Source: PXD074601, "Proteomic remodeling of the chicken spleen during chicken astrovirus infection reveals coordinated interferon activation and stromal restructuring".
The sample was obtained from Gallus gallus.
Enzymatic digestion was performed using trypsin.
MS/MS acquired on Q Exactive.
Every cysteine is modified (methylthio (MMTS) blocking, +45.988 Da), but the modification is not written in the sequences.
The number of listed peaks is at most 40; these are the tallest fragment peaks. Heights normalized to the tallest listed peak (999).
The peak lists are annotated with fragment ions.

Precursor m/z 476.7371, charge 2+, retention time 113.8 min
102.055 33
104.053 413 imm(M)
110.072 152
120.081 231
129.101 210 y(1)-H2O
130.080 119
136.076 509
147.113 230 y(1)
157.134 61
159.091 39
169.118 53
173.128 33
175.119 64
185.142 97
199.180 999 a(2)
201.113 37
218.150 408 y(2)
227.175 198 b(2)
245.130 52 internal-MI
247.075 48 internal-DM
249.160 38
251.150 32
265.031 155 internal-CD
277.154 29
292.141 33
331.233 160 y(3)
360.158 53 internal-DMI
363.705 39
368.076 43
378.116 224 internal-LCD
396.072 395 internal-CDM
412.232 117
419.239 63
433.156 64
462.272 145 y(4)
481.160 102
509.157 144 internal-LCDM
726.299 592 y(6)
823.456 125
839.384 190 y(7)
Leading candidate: LLCDMIAK [confident]
Calculated mass: 951.4592 Da
Explained intensity: 69%
Cleavages seen: 6 of 7
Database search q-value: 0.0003
Precursor neutral mass: 951.460 Da